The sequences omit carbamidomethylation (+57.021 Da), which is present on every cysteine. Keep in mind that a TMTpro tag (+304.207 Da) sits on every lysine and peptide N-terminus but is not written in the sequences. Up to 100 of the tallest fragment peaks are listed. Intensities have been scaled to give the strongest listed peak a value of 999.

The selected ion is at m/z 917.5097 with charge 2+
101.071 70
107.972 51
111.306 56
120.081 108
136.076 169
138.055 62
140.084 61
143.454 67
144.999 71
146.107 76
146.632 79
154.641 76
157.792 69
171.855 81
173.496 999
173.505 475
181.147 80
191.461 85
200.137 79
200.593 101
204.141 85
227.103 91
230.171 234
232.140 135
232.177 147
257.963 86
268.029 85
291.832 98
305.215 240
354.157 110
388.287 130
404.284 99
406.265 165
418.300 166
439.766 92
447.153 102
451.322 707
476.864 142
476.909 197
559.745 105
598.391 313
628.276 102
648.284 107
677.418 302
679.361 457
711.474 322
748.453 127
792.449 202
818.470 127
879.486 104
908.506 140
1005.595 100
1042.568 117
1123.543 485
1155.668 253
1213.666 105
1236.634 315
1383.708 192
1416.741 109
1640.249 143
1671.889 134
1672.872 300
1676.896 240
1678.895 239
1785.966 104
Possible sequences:
* TASDLSEDLFK [0.99]
Molecular formula: C69[13C]14H134N14[15N]4O27 | Precursor mass error: +1.7 ppm | Intensity explained: 37% | Protein's organism: Mus musculus | Precursor neutral mass: 1833.005 Da
Peak assignments: [(120.081, "Imm-F"), (305.215, "intact tag"), (406.265, "b1+"), (451.322, "y1+"), (598.391, "y2+"), (679.361, "b4+"), (711.474, "y3+"), (792.449, "b5+"), (879.486, "b6+"), (908.506, "precursor-H2O++"), (1042.568, "y6+"), (1123.543, "b8+"), (1155.668, "y7+"), (1236.634, "b9+"), (1383.708, "b10+")]

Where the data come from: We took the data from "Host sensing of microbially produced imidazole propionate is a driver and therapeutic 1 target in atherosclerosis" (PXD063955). organism=Mus musculus. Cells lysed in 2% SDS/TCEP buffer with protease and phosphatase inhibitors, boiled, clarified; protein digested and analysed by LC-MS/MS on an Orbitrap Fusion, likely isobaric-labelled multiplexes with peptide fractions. Protein digestion was performed with trypsin. Note that the data were acquired on Orbitrap Fusion with HCD fragmentation.